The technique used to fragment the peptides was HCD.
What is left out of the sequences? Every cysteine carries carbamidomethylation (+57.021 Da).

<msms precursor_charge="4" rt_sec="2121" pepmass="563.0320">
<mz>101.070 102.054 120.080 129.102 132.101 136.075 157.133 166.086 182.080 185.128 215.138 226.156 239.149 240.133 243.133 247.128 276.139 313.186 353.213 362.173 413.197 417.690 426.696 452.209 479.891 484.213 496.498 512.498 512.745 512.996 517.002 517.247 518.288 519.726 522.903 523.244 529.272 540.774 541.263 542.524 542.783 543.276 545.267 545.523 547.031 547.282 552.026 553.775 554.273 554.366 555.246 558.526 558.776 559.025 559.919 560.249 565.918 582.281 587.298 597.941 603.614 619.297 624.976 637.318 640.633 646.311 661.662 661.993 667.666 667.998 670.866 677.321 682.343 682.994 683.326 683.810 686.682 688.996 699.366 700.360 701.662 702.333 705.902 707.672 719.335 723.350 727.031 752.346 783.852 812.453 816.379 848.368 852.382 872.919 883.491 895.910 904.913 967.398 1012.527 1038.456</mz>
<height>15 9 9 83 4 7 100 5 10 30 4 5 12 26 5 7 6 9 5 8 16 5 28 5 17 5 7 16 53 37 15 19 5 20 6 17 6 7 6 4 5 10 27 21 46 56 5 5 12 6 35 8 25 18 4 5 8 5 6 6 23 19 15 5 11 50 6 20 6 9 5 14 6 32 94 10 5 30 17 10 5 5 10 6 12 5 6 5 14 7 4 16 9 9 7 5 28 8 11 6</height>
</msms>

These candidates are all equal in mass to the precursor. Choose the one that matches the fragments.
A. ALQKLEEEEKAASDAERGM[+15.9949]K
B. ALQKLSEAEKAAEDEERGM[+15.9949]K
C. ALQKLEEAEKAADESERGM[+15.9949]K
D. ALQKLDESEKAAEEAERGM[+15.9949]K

It is C, ALQKLEEAEKAADESERGM[+15.9949]K. b and y ions matched: 16 for A, 10 for B, 30 for C and 10 for D.

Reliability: 0.99
Peak assignments:
101.070 → Imm-Q
102.054 → Imm-E
129.102 → y1-H2O
157.133 → a2
185.128 → b2
313.186 → b3
362.173 → y6^2
413.197 → y11^3
417.690 → y7-H2O^2
426.696 → y7^2
452.209 → y8-CH4SO^2
479.891 → y13^3
484.213 → y8^2
517.002 → y18^4
519.726 → y9^2
522.903 → y14^3
523.244 → y10-CH4SO^2
545.267 → y19^4
545.523 → y19^4+i
547.031 → precursor-CH4SO^4
547.282 → precursor-CH4SO^4+i
554.366 → b5
555.246 → y10^2
558.526 → precursor-H2O^4
558.776 → precursor-NH3^4
559.025 → precursor-NH3^4+i
565.918 → y15^3
587.298 → y11-CH4SO^2
603.614 → y16^3
619.297 → y11^2
646.311 → y17^3
683.810 → y12^2
688.996 → y18^3
699.366 → b13^2
701.662 → b19^3
719.335 → y13^2
723.350 → y6
783.852 → y14^2
812.453 → b7
816.379 → y15-CH4SO^2
848.368 → y15^2
852.382 → y7
872.919 → y16-CH4SO^2
883.491 → b8
895.910 → y16-H2O^2
904.913 → y16^2
967.398 → y8
1012.527 → b9
1038.456 → y9